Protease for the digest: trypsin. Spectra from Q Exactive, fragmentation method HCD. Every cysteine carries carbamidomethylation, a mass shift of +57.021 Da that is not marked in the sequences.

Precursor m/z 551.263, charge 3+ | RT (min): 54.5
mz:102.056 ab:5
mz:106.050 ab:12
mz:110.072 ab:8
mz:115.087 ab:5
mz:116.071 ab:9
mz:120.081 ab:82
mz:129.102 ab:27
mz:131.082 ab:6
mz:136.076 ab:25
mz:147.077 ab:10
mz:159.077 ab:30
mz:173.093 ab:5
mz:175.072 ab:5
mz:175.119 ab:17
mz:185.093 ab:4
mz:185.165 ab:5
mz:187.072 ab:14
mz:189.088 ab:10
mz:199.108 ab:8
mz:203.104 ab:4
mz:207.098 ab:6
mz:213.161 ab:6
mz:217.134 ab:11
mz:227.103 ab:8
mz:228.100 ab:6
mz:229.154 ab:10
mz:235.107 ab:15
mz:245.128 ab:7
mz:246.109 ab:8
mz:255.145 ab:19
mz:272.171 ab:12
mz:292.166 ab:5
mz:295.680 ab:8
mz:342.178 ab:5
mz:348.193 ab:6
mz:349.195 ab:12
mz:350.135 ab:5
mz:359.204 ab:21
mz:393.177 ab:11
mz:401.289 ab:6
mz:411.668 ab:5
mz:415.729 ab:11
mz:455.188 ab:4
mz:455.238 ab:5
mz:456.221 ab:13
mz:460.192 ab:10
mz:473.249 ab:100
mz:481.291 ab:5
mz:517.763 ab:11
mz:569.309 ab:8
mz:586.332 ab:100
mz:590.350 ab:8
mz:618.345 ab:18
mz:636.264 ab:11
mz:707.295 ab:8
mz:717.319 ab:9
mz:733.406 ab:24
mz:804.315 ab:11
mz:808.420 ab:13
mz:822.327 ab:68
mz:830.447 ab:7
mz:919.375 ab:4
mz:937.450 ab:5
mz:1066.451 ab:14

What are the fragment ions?
120.081 -> F immonium, 136.076 -> Y immonium, 159.077 -> a2, 175.119 -> y1, 185.093 -> int. SP, 187.072 -> b2, 217.134 -> int. PF-CO, 235.107 -> int. AY, 245.128 -> int. PF, 255.145 -> y2-NH3, 272.171 -> y2, 292.166 -> int. YK, 342.178 -> y3-NH3, 350.135 -> b3, 359.204 -> y3, 411.668 -> b8++, 415.729 -> y7++, 455.238 -> y4-H2O, 456.221 -> y4-NH3, 460.192 -> b9++, 473.249 -> y4, 569.309 -> y5-NH3, 586.332 -> y5, 707.295 -> b7, 733.406 -> y6, 804.315 -> b8-H2O, 822.327 -> b8, 830.447 -> y7, 919.375 -> b9, 1066.451 -> b10

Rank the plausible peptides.
1) DAYKGGDDPFLNSPR [99%]

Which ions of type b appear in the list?
b2, b3, b7, b8, b9 and b10.

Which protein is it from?
Uncharacterized protein (AXG93_4012s1350, A0A176VJV6), residues 512 to 526 (shared; other genes: 1).

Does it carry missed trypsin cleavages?
Number missed: 1, directly after K4.